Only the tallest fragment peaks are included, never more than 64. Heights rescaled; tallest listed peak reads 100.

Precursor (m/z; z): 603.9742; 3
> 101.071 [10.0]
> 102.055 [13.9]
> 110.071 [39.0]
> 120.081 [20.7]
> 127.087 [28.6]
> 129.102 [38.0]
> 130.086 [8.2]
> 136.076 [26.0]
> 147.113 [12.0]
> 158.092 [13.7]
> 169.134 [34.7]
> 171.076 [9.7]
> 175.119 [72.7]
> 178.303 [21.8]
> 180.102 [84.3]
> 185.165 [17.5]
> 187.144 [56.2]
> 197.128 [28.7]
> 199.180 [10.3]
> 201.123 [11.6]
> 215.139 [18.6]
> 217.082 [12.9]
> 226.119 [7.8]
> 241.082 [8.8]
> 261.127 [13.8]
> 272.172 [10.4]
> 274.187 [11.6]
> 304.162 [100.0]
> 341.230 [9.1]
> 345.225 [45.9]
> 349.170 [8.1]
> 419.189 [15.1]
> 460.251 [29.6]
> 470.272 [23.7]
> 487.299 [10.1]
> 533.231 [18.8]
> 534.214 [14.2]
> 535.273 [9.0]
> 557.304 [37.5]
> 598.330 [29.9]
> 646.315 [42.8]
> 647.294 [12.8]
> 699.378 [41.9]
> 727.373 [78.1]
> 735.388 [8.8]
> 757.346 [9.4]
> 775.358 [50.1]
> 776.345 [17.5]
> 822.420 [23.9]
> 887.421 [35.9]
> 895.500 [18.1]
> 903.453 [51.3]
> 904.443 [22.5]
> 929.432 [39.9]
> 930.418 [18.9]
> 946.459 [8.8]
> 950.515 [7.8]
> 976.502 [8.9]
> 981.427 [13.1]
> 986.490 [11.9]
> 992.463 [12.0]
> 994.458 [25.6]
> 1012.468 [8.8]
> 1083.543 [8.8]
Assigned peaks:
175.119 → y1
345.225 → y3
460.251 → y4
557.304 → y5
887.421 → y8
986.490 → y9
1083.543 → y10
341.230 → b3
470.272 → b4
598.330 → b5
727.373 → b6
158.092 → y1-NH3
127.087 → b2-NH3++
699.378 → a6
101.071 → Q immonium
102.055 → E immonium
Candidate: RLAEQEPVSENPN[+0.9840]GLR, probability 99%
Mods: deamidation on N13; Monoisotopic mass: 1808.9017 Da; Mass error: -0.5 ppm; Share of listed intensity explained: 31%; Cleavages seen: 10 of 15; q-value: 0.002; Source protein: Microtubule-actin cross-linking factor 1 (O3P69_011965, A0AAW0SK90); Species: Scylla paramamosain; Precursor neutral mass: 1808.901 Da; Order not fixed by the main ion series: R1-A3, S9-N11, G14-L15

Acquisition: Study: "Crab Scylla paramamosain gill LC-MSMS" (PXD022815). The sample derives from Scylla paramamosain. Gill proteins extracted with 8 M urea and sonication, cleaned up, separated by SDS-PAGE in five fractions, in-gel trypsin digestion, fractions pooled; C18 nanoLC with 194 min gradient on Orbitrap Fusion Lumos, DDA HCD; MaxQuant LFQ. The sample was digested using trypsin. How were the spectra acquired? On Orbitrap Fusion Lumos, using HCD.